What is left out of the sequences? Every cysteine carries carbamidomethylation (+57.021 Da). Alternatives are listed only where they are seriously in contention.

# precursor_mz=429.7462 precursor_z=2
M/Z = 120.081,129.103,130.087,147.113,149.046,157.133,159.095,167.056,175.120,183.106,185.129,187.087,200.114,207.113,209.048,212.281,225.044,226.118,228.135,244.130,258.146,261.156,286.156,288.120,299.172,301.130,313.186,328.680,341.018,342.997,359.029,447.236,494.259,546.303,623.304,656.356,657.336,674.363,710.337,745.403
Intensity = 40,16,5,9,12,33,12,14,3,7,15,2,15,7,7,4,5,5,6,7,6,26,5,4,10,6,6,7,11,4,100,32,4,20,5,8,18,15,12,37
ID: IAQVWNK
Probability correct: 99%
Other contenders: none in contention
Mods: none; Formula: C40H63N11O10; Calculated monoisotopic mass: 857.4759 Da; Share of listed intensity explained: 44%; Bond coverage: 6 of 6; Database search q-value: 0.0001; Order taken from the database: none
Peak labels:
mz,ion
129.103,y1-H2O
130.087,y1-NH3
147.113,y1
157.133,a2
185.129,b2
244.130,y2-NH3
261.156,y2
299.172,AQV internal
313.186,b3
447.236,y3
546.303,y4
657.336,y5-NH3
674.363,y5
745.403,y6

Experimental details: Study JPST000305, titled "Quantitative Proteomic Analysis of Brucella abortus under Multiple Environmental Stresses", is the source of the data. The sample was sourced from Brucella abortus. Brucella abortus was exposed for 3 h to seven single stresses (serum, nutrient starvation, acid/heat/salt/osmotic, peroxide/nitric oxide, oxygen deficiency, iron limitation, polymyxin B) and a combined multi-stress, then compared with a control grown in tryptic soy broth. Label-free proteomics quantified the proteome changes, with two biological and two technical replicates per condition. The sample: strain: 104-M; material: cells. Digestion protease: trypsin. The data come from Q Exactive.